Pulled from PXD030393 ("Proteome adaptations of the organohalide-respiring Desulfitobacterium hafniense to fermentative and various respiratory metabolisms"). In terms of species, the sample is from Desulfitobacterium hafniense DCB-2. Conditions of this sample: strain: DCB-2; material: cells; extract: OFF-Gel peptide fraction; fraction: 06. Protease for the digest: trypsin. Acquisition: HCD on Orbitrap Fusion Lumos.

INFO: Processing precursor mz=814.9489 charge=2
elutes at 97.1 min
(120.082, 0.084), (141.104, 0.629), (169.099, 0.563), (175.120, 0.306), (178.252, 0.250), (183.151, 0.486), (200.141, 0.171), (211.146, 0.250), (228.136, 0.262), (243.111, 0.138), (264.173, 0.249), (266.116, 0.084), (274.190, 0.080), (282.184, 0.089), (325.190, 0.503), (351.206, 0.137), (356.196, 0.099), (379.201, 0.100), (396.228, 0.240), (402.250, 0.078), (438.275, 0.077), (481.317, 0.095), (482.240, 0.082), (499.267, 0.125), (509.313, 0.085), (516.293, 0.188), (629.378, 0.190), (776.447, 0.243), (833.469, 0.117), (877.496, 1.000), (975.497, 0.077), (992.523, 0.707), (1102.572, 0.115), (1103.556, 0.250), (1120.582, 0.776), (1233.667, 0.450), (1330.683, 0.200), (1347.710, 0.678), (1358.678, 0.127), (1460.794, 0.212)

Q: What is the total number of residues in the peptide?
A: Residues: 14.

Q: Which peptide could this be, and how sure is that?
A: APINLQDTFLNQVR
How sure: almost certain, 99%
Next best: n/a

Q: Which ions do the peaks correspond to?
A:
- y7, 877.50
- y9, 1120.58
- y8, 992.52
- y11, 1347.71
- a2, 141.10
- b2, 169.10
- internal-PIN, 325.19
- internal-PI-CO, 183.15
- y10, 1233.67
- y1, 175.12
- internal-IN, 228.14
- internal-PI, 211.15
- y9-NH3, 1103.56
- b3-H2O, 264.17
- y6, 776.45
- b4, 396.23
- y12, 1460.79
- y11-NH3, 1330.68
- y5, 629.38
- y4, 516.29
- internal-IN-CO, 200.14
- internal-NQ, 243.11
- y4-NH3, 499.27
- y9-H2O, 1102.57
- b4-NH3, 379.20
- internal-NLQ, 356.20
- a5, 481.32
- b3, 282.18
- b5, 509.31
- F immonium, 120.08
- y2, 274.19
- y3, 402.25
- y8-NH3, 975.50
- internal-PINL, 438.28